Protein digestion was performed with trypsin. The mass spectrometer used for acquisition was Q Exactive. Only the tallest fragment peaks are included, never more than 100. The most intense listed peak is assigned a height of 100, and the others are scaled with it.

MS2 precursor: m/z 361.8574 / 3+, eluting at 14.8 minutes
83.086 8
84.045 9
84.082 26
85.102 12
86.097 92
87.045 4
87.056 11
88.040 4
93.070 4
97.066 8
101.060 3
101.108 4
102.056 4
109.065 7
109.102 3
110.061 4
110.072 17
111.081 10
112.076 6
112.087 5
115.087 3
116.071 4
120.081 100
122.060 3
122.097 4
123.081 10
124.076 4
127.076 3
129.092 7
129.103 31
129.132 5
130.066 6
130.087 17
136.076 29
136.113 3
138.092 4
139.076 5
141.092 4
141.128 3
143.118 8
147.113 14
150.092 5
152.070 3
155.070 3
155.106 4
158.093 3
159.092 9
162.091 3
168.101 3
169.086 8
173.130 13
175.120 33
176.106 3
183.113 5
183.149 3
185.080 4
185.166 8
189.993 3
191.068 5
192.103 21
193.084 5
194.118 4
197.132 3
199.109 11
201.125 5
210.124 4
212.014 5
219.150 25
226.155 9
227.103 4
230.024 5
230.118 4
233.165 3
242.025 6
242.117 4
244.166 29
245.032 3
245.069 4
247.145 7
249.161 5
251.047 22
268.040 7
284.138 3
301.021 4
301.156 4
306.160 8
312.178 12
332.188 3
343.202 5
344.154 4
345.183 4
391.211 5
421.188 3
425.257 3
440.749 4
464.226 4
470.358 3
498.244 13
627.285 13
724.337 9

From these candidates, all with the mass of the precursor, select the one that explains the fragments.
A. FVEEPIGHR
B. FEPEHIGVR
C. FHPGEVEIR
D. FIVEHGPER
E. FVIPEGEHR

Candidate E. Matched b and y ions by option: 3 for A, 1 for B, 1 for C, 2 for D and 6 for E.

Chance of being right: 0.99
Explained peaks: 120.081 imm F, 86.097 imm L/I, 175.120 y1, 219.150 a2, 110.072 imm H, 627.285 y5, 498.244 y4, 312.178 y2, 84.045 imm E-H2O, 724.337 y6, 247.145 b2, 112.087 imm R-NH3, 242.117 y6³⁺, 102.056 imm E, 158.093 y1-NH3